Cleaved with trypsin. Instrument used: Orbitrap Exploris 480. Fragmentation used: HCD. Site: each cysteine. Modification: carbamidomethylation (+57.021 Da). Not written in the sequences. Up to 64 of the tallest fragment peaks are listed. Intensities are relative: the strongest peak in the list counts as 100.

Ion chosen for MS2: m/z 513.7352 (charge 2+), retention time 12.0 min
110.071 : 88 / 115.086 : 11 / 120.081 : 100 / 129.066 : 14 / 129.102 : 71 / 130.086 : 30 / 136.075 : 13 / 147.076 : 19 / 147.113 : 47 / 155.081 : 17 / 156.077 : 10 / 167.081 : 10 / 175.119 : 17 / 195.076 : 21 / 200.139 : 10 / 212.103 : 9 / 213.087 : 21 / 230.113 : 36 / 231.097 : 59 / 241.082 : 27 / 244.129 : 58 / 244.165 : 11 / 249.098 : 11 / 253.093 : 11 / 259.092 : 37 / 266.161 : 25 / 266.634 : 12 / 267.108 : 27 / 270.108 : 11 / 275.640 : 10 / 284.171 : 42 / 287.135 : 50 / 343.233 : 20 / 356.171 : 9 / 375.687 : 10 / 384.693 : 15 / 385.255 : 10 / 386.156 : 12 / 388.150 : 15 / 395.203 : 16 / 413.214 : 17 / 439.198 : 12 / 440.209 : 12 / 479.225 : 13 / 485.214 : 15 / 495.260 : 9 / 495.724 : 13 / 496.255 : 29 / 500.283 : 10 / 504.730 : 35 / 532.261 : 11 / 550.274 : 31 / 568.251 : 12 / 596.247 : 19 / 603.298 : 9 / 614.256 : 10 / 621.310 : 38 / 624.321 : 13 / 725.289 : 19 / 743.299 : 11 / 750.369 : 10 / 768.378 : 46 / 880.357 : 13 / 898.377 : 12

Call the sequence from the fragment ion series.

Converting the precursor at m/z 513.7352 (2+) to neutral mass gives 1025.456 Da.

y series, C-terminal end first, starting from the mass of water plus a proton (19.018):
y1 147.113: +128.095 = K
y2 284.171: +137.058 = H
y3 413.214: +129.043 = E
y4 550.274: +137.060 = H
y5 621.310: +71.036 = A
y6 768.378: +147.068 = F
From the last y ion to the intact peptide (MH+): 258.09 = tentatively E + E

b-ion series, N-terminus onward, starting at 1.007 (a proton):
b2 259.092: +258.085 = tentatively E + E
b? 614.256: +355.164 = a stretch that the mass alone does not identify
b? 743.299: +129.043 = E
b? 880.357: +137.058 = H
Difference between MH+ less water and the last b ion: 128.10 = K

So far the sequence reads [258.085]FAHEHK, with masses in place of the unread parts.

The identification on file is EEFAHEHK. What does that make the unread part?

258.085 = EE (calculated 258.085)
Total: 1025.457 Da calculated, 1025.456 Da from the precursor.

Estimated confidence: very strong, 99%
Identified fragments:
Imm-F: 120.081
Imm-H: 110.071
y1-H2O: 129.102
a2: 231.097
y1: 147.113
y6: 768.378
y2: 284.171
y5: 621.310
b2: 259.092
prec-H2O^2+: 504.730
y4: 550.274
y1-NH3: 130.086
internal HE: 267.108
b2-H2O: 241.082
y2-H2O: 266.161
b5-H2O: 596.247
b6-H2O: 725.289
y3: 413.214
y3-H2O: 395.203
internal EFAH: 485.214
y6^2+: 384.693
b3-H2O: 388.150
b7: 880.357
y7-H2O^2+: 440.209
y4-H2O^2+: 266.634
y4-H2O: 532.261
b6: 743.299
internal HE-H2O: 249.098
b5: 614.256
y6-H2O^2+: 375.687
y6-H2O: 750.369
y4^2+: 275.640
y5-H2O: 603.298
internal FAH: 356.171